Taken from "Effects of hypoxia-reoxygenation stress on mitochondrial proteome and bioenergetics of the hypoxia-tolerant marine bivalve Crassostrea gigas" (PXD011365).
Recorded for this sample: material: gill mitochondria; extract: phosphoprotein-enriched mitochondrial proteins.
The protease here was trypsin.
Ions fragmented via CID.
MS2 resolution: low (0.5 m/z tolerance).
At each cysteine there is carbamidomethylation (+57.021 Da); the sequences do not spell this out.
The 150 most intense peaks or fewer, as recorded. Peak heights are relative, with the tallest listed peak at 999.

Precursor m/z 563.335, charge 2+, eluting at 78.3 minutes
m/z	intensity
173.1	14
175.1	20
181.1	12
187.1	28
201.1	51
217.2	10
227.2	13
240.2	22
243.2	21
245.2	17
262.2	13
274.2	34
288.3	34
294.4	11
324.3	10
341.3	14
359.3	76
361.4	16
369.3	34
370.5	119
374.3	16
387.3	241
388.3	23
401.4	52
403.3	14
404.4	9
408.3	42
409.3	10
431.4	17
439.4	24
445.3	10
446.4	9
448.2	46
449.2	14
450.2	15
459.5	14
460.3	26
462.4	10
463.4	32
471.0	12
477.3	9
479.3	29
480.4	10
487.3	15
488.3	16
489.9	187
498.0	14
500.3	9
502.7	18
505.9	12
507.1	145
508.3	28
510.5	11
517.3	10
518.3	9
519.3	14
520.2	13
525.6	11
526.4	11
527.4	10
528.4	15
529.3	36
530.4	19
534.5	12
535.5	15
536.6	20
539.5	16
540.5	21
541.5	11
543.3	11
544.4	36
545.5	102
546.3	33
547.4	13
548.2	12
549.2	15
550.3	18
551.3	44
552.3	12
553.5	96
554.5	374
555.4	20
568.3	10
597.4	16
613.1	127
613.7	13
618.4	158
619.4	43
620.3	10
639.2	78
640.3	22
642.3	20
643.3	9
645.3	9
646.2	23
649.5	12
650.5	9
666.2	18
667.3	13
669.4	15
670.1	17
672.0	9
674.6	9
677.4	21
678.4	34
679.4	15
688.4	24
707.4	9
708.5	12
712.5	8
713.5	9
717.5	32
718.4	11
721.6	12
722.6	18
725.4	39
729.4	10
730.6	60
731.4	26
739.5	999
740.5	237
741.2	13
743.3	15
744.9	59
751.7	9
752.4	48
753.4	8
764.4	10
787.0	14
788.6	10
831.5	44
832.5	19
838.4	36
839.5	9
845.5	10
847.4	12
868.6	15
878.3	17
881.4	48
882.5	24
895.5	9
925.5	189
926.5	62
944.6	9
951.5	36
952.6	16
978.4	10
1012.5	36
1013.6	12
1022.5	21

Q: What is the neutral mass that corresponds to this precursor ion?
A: That works out to 1124.655 Da: (m/z − 1.00728) × 2.

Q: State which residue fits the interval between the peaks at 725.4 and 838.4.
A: The distance between the peaks is 113.0, which fits the residue mass of leucine or isoleucine (L/I), 113.1.

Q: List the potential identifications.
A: LSGEPLQIIR - 0.99

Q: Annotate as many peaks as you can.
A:
m/z 201.1: b2
m/z 240.2: b3-H2O
m/z 288.3: y2
m/z 359.3: a4
m/z 369.3: b4-H2O
m/z 370.5: y6++
m/z 387.3: b4
m/z 388.3: b4 iso1
m/z 401.4: y3
m/z 463.4: y8++
m/z 507.1: y9++
m/z 529.3: y4
m/z 554.5: precursor-H2O++
m/z 725.4: b7
m/z 739.5: y6
m/z 740.5: y6 iso1
m/z 838.4: b8
m/z 839.5: b8 iso1
m/z 925.5: y8
m/z 926.5: y8 iso1
m/z 951.5: b9
m/z 952.6: b9 iso1
m/z 1012.5: y9
m/z 1013.6: y9 iso1

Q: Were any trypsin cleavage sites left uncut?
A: Zero missed sites.